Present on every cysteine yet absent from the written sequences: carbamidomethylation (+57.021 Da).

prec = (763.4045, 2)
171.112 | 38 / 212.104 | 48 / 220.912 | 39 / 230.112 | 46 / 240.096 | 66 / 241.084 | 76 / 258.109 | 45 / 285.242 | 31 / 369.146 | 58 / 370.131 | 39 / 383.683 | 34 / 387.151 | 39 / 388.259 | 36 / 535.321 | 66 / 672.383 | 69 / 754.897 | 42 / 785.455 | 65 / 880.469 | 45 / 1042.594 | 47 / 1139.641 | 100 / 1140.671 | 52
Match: QEEPTGVIHFAGLK 99%
PTMs: none; Chemical formula: C69H108N18O21; Precursor mass error: +0.5 ppm; Neutral mass: 1524.794 Da
Matched peaks:
- internal GL, 171.112
- a2+, 230.112
- b2-H2O+, 240.096
- b2-NH3+, 241.084
- b2+, 258.109
- b3-H2O+, 369.146
- b3-NH3+, 370.131
- b3+, 387.151
- y4+, 388.259
- y5+, 535.321
- y6+, 672.383
- p-NH3++, 754.897
- y7+, 785.455
- y10+, 1042.594
- y11+, 1139.641

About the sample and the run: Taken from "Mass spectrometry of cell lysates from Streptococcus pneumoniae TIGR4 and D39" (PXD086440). The study covers Streptococcus pneumoniae TIGR4 and Streptococcus pneumoniae D39. Recorded for this sample: strain: D39; genotype: wild type; material: cell lysate; extract: size-exclusion fractions 4-5, >10 kDa, SDS-PAGE band. Proteolysis: trypsin. Note that the instrument was Q Exactive HF.